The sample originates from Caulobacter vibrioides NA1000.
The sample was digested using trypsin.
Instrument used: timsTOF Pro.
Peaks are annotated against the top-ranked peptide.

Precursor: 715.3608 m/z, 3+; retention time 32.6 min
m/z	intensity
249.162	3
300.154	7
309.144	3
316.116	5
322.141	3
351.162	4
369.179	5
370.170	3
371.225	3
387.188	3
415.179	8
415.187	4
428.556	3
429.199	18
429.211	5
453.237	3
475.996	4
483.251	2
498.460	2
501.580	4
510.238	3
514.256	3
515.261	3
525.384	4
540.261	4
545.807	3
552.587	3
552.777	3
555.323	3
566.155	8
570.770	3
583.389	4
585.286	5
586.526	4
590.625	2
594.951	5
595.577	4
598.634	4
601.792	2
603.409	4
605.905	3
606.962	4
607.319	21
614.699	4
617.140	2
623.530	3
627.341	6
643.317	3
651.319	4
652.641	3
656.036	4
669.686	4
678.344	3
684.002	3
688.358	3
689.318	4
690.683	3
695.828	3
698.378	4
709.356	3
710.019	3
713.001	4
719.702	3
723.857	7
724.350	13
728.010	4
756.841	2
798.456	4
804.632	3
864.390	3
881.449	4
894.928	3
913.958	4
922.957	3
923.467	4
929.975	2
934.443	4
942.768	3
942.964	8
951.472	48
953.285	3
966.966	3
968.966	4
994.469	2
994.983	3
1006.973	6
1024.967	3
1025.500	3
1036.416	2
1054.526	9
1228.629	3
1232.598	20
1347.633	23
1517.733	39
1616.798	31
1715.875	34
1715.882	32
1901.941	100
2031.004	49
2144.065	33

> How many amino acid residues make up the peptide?
19 amino acid residues.

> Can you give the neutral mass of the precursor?
2143.061 Da, where the mass equals 3 times (m/z − 1.00728).

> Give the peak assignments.
ion	m/z
y17	1901.941
y18	2031.004
y17^2	951.472
y13	1517.733
y15	1715.875
parent	2144.065
y14	1616.798
y11	1347.633
y5	607.319
y10	1232.598
b4	429.199
y17-NH3^2	942.964
y12^2	723.857
b3	300.154
b6	627.341
y18-H2O^2	1006.973
internal EGE	316.116
b7	698.378
y16^2 isotope	923.467
y16-H2O^2	913.958
y9^2	552.777
y16^2	922.957
parent-H2O^3	709.356

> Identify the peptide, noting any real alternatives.
IEGEVVAVDQRPEDGFVER
Confidence: almost certain

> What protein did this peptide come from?
Pyridine nucleotide-disulfide oxidoreductase (CCNA_01598, A0A0H3C8H6), residues 181 to 199.

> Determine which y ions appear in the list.
y5, y9, y10, y11, y12, y13, y14, y15, y16, y17 and y18.